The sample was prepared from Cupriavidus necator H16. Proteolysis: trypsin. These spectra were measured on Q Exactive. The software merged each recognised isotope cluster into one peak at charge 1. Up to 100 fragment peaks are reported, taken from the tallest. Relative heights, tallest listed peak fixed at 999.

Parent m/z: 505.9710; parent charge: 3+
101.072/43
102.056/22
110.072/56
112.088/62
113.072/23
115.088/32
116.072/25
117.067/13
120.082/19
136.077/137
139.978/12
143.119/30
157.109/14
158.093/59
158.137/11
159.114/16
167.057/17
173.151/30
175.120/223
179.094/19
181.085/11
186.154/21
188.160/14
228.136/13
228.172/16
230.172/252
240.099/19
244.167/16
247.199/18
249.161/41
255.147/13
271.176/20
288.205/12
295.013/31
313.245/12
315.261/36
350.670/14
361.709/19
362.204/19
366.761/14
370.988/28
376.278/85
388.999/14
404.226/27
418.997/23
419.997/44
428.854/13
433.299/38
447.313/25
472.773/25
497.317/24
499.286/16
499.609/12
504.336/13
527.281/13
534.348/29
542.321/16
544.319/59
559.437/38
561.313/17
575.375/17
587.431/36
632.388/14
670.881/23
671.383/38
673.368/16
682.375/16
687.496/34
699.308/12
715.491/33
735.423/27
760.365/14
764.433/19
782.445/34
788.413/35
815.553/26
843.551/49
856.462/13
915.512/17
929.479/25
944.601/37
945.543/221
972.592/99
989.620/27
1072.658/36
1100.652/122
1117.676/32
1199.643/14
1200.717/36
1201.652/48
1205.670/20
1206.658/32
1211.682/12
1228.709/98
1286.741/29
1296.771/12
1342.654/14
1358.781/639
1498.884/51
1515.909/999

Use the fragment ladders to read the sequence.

The 3+ precursor at m/z 505.9710 corresponds to a neutral mass of 1514.891 Da.

y ladder, starting at 19.018 for water plus a proton, read from the C-terminus:
y1 175.120: +156.102 = R
y2 288.205: +113.085 = L/I
y4 544.319: +256.114 = maybe Q + Q
y5 673.368: +129.049 = E
y7 929.479: +256.111 = maybe Q + Q
Step from the last y ion to MH+: 586.42 = K(+229.16) with the terminal +229.16

We read the b series from the N-terminus, starting from a proton (1.007):
b1 587.431: +586.424 = K(+229.16) with the terminal +229.16
b2 715.491: +128.060 = Q
b3 843.551: +128.060 = Q
b4 972.592: +129.041 = E
b5 1100.652: +128.060 = Q
b6 1228.709: +128.057 = Q
Subtract the last b ion from the whole peptide (MH+, less water): 269.18 = a gap, perhaps L/I + R

Match = (tmt)-K(tmt)QQEQQLR, mass (calc.) = 1514.893 Da. Telling L from I takes more than these masses.

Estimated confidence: 0.99
What each peak is:
- 101.072: immonium Q
- 102.056: immonium E
- 112.088: immonium R-NH3
- 157.109: y1-H2O
- 158.093: y1-NH3
- 175.120: y1
- 230.172: tag ion
- 271.176: y2-NH3
- 288.205: y2
- 542.321: b5-NH3++
- 544.319: y4
- 559.437: a1
- 587.431: b1
- 673.368: y5
- 687.496: a2
- 715.491: b2
- 815.553: a3
- 843.551: b3
- 929.479: y7
- 944.601: a4
- 972.592: b4
- 1072.658: a5
- 1100.652: b5
- 1200.717: a6
- 1211.682: b6-NH3
- 1228.709: b6
- 1515.909: prec